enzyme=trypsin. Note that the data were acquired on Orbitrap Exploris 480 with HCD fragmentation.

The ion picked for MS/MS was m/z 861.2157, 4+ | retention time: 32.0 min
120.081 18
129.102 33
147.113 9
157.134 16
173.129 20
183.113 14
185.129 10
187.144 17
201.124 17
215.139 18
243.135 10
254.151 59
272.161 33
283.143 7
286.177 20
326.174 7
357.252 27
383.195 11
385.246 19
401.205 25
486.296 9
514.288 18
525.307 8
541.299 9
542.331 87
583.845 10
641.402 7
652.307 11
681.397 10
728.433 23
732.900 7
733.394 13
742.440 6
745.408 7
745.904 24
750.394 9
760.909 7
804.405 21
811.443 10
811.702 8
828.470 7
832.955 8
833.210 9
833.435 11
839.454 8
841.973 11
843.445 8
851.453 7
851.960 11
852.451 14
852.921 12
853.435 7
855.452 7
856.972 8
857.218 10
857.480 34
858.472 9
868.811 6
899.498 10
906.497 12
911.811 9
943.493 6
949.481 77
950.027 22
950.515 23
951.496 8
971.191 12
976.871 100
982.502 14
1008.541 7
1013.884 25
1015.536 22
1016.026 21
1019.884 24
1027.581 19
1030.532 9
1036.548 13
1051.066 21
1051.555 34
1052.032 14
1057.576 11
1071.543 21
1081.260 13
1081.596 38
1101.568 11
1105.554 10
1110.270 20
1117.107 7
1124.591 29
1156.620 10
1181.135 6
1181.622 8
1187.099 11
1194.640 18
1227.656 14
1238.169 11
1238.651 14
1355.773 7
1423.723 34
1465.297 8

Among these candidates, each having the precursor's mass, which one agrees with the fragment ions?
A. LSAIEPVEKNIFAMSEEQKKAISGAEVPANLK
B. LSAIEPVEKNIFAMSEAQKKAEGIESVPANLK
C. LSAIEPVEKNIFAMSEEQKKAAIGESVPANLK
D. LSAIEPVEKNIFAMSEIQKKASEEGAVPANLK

B

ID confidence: 99%
Peak identities:
- imm F, 120.08
- y1-H2O, 129.10
- y1, 147.11
- int AI-CO, 157.13
- a2, 173.13
- b2-H2O, 183.11
- int AI, 185.13
- b2, 201.12
- int IE-CO, 215.14
- int IE, 243.14
- b3-H2O, 254.15
- b3, 272.16
- int PAN, 283.14
- int EPV, 326.17
- a4, 357.25
- b4, 385.25
- int SAIE, 401.21
- a5, 486.30
- b5, 514.29
- y5-NH3, 525.31
- b10^2, 541.30
- y5, 542.33
- y6, 641.40
- int PVEKNI, 681.40
- y7, 728.43
- y14^2, 742.44
- b8, 839.45
- y16^2, 841.97
- precursor-NH3^4, 856.97
- precursor-NH3^4 13C, 857.22
- y8, 857.48
- y17^2, 906.50
- y18^2, 950.03
- b9-NH3, 950.52
- y27^3, 976.87
- y19^2, 1015.54
- y28^3, 1019.88
- y10, 1027.58
- y20^2, 1051.07
- y29^3, 1057.58
- y30^3, 1081.26
- b10, 1081.60
- y31^3, 1110.27
- y21^2, 1124.59
- y11, 1156.62
- y22^2, 1181.14
- y12, 1227.66
- y23^2, 1238.17
- y13, 1355.77